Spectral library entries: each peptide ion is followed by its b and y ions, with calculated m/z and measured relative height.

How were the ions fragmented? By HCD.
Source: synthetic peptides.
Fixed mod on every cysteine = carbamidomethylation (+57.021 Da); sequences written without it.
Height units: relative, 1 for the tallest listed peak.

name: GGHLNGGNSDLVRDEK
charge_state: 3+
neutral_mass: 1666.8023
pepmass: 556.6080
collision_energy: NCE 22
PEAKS
909.381 / 0.04 (b10)
761.356 / 0.07 (b15^2)
708.857 / 0.30 (y13^2)
696.834 / 1.00 (b14^2)
652.315 / 0.33 (y12^2)
595.294 / 0.07 (y11^2)
547.283 / 0.07 (y4)
380.222 / 0.07 (y6^2)
365.193 / 0.11 (b4)
276.155 / 0.37 (y2)
252.109 / 0.15 (b3)

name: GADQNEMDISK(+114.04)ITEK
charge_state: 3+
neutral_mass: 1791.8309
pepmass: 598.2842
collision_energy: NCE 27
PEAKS
1421.694 / 0.07 (y11)
1307.651 / 0.08 (y10)
1178.609 / 0.24 (y9)
1047.568 / 0.41 (y8)
974.388 / 0.02 (b9)
932.541 / 0.25 (y7)
861.304 / 0.18 (b8)
832.893 / 0.63 (y13^2)
819.457 / 1.00 (y6)
775.380 / 0.14 (y12^2)
759.349 / 0.02 (b13^2)
732.425 / 0.29 (y5)
711.351 / 0.42 (y11^2)
654.329 / 0.15 (y10^2)
615.237 / 0.10 (b6)
589.808 / 0.16 (y9^2)
524.288 / 0.07 (y8^2)
490.287 / 0.37 (y4)
486.194 / 0.04 (b5)
466.774 / 0.20 (y7^2)
410.232 / 0.26 (y6^2)
377.203 / 0.46 (y3)
372.151 / 0.10 (b4)
366.716 / 0.05 (y5^2)
276.155 / 0.14 (y2)
244.093 / 0.63 (b3)
147.113 / 0.14 (y1)
129.066 / 0.42 (b2)

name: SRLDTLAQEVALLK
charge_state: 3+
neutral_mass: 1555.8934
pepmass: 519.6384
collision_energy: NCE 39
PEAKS
1014.521 / 0.06 (b9)
885.479 / 0.08 (b8)
871.525 / 0.10 (y8)
800.488 / 0.13 (y7)
757.420 / 0.33 (b7)
686.383 / 0.65 (b6)
672.429 / 0.25 (y6)
573.299 / 1.00 (b5)
543.386 / 0.22 (y5)
507.764 / 0.03 (b9^2)
472.251 / 0.65 (b4)
444.318 / 0.29 (y4)
373.281 / 0.18 (y3)
357.224 / 0.03 (b3)
343.695 / 0.02 (b6^2)
287.153 / 0.03 (b5^2)
260.197 / 0.30 (y2)
244.140 / 0.06 (b2)
187.144 / 0.05 (y3^2)
147.113 / 0.24 (y1)

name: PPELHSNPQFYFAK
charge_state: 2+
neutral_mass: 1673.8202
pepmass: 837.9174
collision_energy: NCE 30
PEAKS
1480.722 / 0.05 (y12)
1457.685 / 0.15 (b12)
1351.679 / 0.10 (y11)
1310.616 / 0.26 (b11)
1238.595 / 0.25 (y10)
1147.553 / 0.26 (b10)
1101.536 / 0.29 (y9)
1014.504 / 0.05 (y8)
1000.485 / 0.19 (b9)
900.461 / 0.35 (y7)
803.409 / 0.03 (y6)
789.391 / 0.66 (y13^2)
775.373 / 0.31 (b7)
764.865 / 0.04 (b13^2)
729.346 / 0.10 (b12^2)
676.343 / 0.06 (y11^2)
675.350 / 0.09 (y5)
661.330 / 0.05 (b6)
655.812 / 0.39 (b11^2)
619.801 / 0.05 (y10^2)
574.280 / 1.00 (b10^2)
528.282 / 0.29 (y4)
500.746 / 0.59 (b9^2)
437.239 / 0.18 (b4)
365.218 / 0.27 (y3)
324.155 / 0.19 (b3)
218.150 / 0.30 (y2)
147.113 / 0.24 (y1)

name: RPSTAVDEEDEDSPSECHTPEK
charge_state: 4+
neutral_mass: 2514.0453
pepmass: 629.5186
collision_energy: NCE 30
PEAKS
1286.532 / 0.06 (y11)
1171.505 / 0.08 (y10)
1100.485 / 0.03 (b10)
1084.473 / 0.24 (y9)
987.420 / 0.10 (y8)
985.458 / 0.07 (b9)
952.360 / 0.22 (y16^2)
894.847 / 0.17 (y15^2)
856.416 / 0.38 (b8)
830.326 / 0.28 (y14^2)
771.345 / 0.09 (y6)
765.804 / 0.56 (y13^2)
727.373 / 0.63 (b7)
708.291 / 0.29 (y12^2)
643.770 / 0.35 (y11^2)
612.346 / 0.85 (b6)
586.256 / 0.54 (y10^2)
550.746 / 0.07 (b10^2)
542.740 / 0.49 (y9^2)
513.278 / 1.00 (b5)
494.214 / 0.03 (y8^2)
493.233 / 0.06 (b9^2)
474.256 / 0.11 (y4)
442.241 / 0.11 (b4)
428.712 / 0.07 (b8^2)
373.208 / 0.33 (y3)
364.190 / 0.14 (b7^2)
306.677 / 0.04 (b6^2)
254.161 / 0.03 (b2)
147.113 / 0.12 (y1)

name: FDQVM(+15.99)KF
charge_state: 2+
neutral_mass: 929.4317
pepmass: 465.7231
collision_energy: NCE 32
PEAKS
783.371 / 1.00 (y6)
765.360 / 0.15 (b6)
668.344 / 0.70 (y5)
540.285 / 0.37 (y4)
441.217 / 0.57 (y3)
391.161 / 0.32 (b3)
334.675 / 0.03 (y5^2)
294.181 / 0.60 (y2)
263.103 / 0.67 (b2)
166.086 / 0.75 (y1)

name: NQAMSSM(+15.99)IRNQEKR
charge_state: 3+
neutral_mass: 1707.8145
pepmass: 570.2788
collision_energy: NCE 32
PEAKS
797.893 / 0.02 (y13^2)
733.864 / 1.00 (y12^2)
698.345 / 0.66 (y11^2)
674.358 / 0.02 (y5)
632.825 / 0.42 (y10^2)
589.309 / 0.11 (y9^2)
545.793 / 0.02 (y8^2)
472.275 / 0.02 (y7^2)
415.733 / 0.01 (y6^2)
314.146 / 0.12 (b3)
303.214 / 0.13 (y2)
243.109 / 0.32 (b2)
175.119 / 0.11 (y1)

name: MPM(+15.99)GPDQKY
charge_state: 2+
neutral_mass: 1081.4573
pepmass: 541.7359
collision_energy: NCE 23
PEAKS
951.424 / 0.31 (y8)
901.391 / 0.15 (b8)
854.371 / 0.23 (y7)
773.296 / 0.41 (b7)
707.336 / 0.28 (y6)
650.314 / 0.09 (y5)
645.237 / 0.63 (b6)
476.216 / 1.00 (y8^2)
451.199 / 0.14 (b8^2)
438.235 / 0.42 (y3)
433.157 / 0.06 (b4)
427.689 / 0.36 (y7^2)
376.136 / 0.09 (b3)
310.176 / 0.13 (y2)
229.101 / 0.07 (b2)
182.081 / 0.33 (y1)

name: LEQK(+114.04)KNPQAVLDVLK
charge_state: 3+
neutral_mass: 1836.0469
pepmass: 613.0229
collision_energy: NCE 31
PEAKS
1224.731 / 0.03 (y11)
1096.636 / 0.08 (y10)
982.593 / 0.32 (y9)
885.540 / 0.12 (y8)
862.489 / 0.24 (y14^2)
855.468 / 0.37 (b6)
845.978 / 0.04 (b14^2)
797.967 / 0.23 (y13^2)
757.482 / 0.88 (y7)
741.425 / 0.13 (b5)
739.902 / 0.16 (b12^2)
733.938 / 0.37 (y12^2)
686.445 / 0.37 (y6)
682.388 / 0.02 (b11^2)
625.846 / 0.09 (b10^2)
612.869 / 0.22 (y11^2)
587.376 / 0.26 (y5)
576.312 / 0.11 (b9^2)
548.822 / 0.03 (y10^2)
540.793 / 0.13 (b8^2)
491.800 / 1.00 (y9^2)
476.764 / 0.09 (b7^2)
474.292 / 0.13 (y4)
443.274 / 0.02 (y8^2)
428.238 / 0.12 (b6^2)
371.193 / 0.11 (b3)
359.265 / 0.24 (y3)
343.726 / 0.01 (y6^2)
260.197 / 0.21 (y2)
243.134 / 0.48 (b2)
147.113 / 0.36 (y1)

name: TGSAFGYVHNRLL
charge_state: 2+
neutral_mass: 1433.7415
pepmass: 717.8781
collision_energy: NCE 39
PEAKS
1333.701 / 0.03 (y12)
1276.680 / 0.06 (y11)
1189.648 / 0.13 (y10)
1118.611 / 0.51 (y9)
971.542 / 1.00 (y8)
914.521 / 0.26 (y7)
751.457 / 0.51 (y6)
652.389 / 0.83 (y5)
595.789 / 0.01 (b11^2)
595.327 / 0.03 (y10^2)
559.809 / 0.04 (y9^2)
515.330 / 0.45 (y4)
486.275 / 0.10 (y8^2)
464.214 / 0.02 (b5)
457.764 / 0.04 (y7^2)
401.287 / 0.15 (y3)
376.232 / 0.06 (y6^2)
317.146 / 0.14 (b4)
246.108 / 0.67 (b3)
245.186 / 0.03 (y2)
159.076 / 0.74 (b2)

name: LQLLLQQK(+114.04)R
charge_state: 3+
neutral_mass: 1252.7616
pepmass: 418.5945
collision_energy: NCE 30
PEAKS
899.542 / 0.26 (y6)
786.458 / 0.77 (y5)
673.374 / 0.84 (y4)
581.402 / 0.06 (b5)
545.315 / 0.87 (y3)
506.817 / 0.08 (y7^2)
468.318 / 0.28 (b4)
450.275 / 0.08 (y6^2)
417.257 / 0.35 (y2)
393.733 / 0.16 (y5^2)
355.234 / 0.68 (b3)
337.191 / 0.05 (y4^2)
242.150 / 1.00 (b2)
175.119 / 0.23 (y1)

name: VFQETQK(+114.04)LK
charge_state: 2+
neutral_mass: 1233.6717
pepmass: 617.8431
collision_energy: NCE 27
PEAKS
1135.611 / 0.13 (y8)
1088.573 / 0.08 (b8)
988.542 / 1.00 (y7)
975.489 / 0.09 (b7)
860.484 / 0.91 (y6)
731.441 / 0.52 (y5)
630.393 / 0.10 (y4)
568.309 / 0.53 (y8^2)
504.245 / 0.07 (b4)
502.335 / 0.17 (y3)
494.775 / 0.35 (y7^2)
375.203 / 0.21 (b3)
260.197 / 0.10 (y2)
247.144 / 0.32 (b2)
147.113 / 0.30 (y1)

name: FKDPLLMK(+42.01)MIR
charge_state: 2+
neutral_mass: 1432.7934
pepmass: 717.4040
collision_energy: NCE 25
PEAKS
1158.637 / 0.95 (y9)
1043.610 / 1.00 (y8)
946.558 / 0.03 (y7)
845.459 / 0.04 (b7)
833.474 / 0.13 (y6)
720.390 / 0.19 (y5)
714.419 / 0.07 (b6)
643.870 / 0.14 (y10^2)
601.334 / 0.02 (b5)
589.349 / 0.04 (y4)
579.822 / 0.12 (y9^2)
522.309 / 0.18 (y8^2)
419.243 / 0.02 (y3)
391.198 / 0.57 (b3)
276.171 / 0.44 (b2)
175.119 / 0.03 (y1)

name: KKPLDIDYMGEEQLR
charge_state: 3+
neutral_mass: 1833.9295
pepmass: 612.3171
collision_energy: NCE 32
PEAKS
1140.499 / 0.05 (y9)
1104.576 / 0.02 (b9)
1025.472 / 0.09 (y8)
973.535 / 0.13 (b8)
862.409 / 0.30 (y7)
810.472 / 0.12 (b7)
731.368 / 1.00 (y6)
695.445 / 0.03 (b6)
674.347 / 0.11 (y5)
582.361 / 0.06 (b5)
552.792 / 0.02 (b9^2)
545.304 / 0.19 (y4)
487.271 / 0.05 (b8^2)
467.334 / 0.01 (b4)
431.708 / 0.03 (y7^2)
416.262 / 0.08 (y3)
405.740 / 0.08 (b7^2)
348.226 / 0.01 (b6^2)
288.203 / 0.04 (y2)
257.197 / 0.04 (b2)
175.119 / 0.09 (y1)
129.102 / 0.11 (b2^2)